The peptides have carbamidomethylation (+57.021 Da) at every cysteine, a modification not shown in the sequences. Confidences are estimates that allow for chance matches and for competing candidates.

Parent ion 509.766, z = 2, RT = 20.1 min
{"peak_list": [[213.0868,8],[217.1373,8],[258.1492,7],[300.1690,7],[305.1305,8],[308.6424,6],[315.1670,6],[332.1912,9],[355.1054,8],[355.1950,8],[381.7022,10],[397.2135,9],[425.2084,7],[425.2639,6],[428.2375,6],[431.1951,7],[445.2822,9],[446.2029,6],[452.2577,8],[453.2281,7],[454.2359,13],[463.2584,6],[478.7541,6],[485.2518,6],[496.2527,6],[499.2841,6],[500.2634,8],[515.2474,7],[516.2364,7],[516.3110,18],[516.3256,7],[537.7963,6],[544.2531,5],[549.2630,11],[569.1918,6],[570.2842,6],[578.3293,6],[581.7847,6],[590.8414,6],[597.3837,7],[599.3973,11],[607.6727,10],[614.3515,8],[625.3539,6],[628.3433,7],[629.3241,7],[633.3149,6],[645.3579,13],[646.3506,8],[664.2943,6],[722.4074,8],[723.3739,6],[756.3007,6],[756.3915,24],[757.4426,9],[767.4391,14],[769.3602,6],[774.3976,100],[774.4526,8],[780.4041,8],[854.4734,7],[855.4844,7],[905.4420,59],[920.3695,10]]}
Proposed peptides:
1. IMEEALNAK	very high, 99%
Formula: C43H75N11O15S; Calculated mass: 1017.5165 Da; Matched intensity: 40%; Neutral mass: 1017.517 Da
Marked peaks: 332.1912 -> y(3), 445.2822 -> y(4), 516.3110 -> y(5), 645.3579 -> y(6), 774.3976 -> y(7), 905.4420 -> y(8), 453.2281 -> y(8) 2+, 315.1670 -> y(3)-NH3, 499.2841 -> y(5)-NH3, 756.3915 -> y(7)-H2O, 217.1373 -> a(2)

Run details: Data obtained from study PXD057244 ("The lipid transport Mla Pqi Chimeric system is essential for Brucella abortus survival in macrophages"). This one is from Brucella abortus. Experimental condition: material: cell lysate; extract: Strep-tag affinity pull-down of MpcA (MagStrep XT beads). Proteolysis: trypsin. Source instrument: timsTOF Pro.